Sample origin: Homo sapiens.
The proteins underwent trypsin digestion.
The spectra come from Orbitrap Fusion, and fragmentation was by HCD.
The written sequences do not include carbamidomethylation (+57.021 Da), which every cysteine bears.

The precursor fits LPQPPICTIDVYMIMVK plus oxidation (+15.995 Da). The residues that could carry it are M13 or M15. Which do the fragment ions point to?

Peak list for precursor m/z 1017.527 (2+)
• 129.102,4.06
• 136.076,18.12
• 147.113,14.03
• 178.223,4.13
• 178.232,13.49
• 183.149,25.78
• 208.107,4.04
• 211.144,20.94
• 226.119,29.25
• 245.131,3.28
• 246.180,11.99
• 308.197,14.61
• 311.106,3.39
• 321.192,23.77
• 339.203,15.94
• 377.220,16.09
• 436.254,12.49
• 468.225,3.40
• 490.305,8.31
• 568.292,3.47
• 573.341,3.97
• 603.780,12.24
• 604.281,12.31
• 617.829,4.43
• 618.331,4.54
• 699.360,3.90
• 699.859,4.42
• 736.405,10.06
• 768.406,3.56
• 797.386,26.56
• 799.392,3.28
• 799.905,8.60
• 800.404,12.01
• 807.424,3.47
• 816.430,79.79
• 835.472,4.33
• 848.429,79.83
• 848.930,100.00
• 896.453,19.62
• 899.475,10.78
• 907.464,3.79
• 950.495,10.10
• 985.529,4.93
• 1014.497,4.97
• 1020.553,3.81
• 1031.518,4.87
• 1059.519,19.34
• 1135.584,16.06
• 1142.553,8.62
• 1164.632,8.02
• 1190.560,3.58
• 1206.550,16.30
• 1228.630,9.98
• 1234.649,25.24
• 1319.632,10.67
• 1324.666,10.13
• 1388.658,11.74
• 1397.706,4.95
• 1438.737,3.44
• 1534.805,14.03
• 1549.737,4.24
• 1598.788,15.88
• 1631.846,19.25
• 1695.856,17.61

ion(s): y3 at 377.220 and y4 at 490.305 | fits: M13 | does not fit: M15. Assigned site M13: LPQPPICTIDVYM[Oxidation]IMVK.

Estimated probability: 0.98
Peak assignments: y1-18 (129.10), immonium Y (136.08), y1 (147.11), a2 (183.15), b2 (211.14), internal PQ (226.12), internal IM (245.13), y2 (246.18), internal PPI (308.20), internal YM[Oxidation] (311.11), b3-18 (321.19), b3 (339.20), y3 (377.22), b4 (436.25), internal PPIC (468.23), y4 (490.31), y5-64 (573.34), y6-64 (736.41), y13^2+ (799.91), y6 (800.40), y14-64^2+ (816.43), y7-64 (835.47), y14^2+ (848.43), y14^2+ M+1 (848.93), y7 (899.48), b8 (907.46), y8-64 (950.50), prec-64^2+ (985.53), y8 (1014.50), b9 (1020.55), b10 (1135.58), y10-64 (1164.63), y10 (1228.63), b11 (1234.65), y11-64 (1324.67), y11 (1388.66), b12 (1397.71), y13-64 (1534.81), y13 (1598.79), y14-64 (1631.85), y14 (1695.86)